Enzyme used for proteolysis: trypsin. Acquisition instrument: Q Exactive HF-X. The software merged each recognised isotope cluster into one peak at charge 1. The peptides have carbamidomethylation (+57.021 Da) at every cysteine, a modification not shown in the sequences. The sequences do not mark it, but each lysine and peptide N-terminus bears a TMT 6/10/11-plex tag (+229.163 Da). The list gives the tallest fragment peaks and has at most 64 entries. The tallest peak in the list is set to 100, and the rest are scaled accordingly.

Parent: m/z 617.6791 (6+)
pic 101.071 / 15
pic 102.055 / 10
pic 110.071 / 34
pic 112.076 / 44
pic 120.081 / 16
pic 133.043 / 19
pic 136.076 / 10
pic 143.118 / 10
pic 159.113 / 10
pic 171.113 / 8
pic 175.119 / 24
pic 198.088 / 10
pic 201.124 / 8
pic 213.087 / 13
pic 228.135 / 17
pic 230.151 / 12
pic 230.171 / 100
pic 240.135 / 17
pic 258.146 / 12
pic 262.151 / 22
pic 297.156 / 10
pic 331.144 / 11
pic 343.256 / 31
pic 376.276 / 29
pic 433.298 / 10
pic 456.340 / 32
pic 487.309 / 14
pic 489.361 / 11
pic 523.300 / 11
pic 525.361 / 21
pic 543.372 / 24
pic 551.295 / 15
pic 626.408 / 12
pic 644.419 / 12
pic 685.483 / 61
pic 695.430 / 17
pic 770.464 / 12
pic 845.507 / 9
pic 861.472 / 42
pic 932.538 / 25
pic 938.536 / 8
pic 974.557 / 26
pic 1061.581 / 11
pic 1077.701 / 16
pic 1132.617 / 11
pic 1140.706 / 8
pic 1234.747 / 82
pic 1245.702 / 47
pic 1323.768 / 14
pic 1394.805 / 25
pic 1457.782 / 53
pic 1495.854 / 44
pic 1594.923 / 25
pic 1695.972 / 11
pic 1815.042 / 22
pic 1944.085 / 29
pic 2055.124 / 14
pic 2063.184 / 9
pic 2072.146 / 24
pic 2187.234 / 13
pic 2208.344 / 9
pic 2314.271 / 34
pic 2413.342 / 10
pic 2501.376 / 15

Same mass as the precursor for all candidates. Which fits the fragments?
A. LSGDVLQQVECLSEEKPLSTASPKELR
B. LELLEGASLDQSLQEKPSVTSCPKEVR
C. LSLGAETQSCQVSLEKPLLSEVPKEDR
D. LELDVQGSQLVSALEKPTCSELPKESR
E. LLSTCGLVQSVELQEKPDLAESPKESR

E: LLSTCGLVQSVELQEKPDLAESPKESR.

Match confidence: 99%
Identified fragments: imm(Q) 101.071, imm(E) 102.055, imm(C(cam)) 133.043, y(1) 175.119, cleaved tag 230.171, y(2) 262.151, internal CGL 331.144, b(1) 343.256, b(2) 456.340, b(3)-H2O 525.361, b(3) 543.372, b(4)-H2O 626.408, b(4) 644.419, y(5) 845.507, b(6) 861.472, y(6) 932.538, b(7) 974.557, y(7) 1061.581, y(8) 1132.617, y(9) 1245.702, y(11) 1457.782, y(12) 1815.042, y(13) 1944.085, y(14)-NH3 2055.124, y(14) 2072.146, y(16) 2314.271, y(17) 2413.342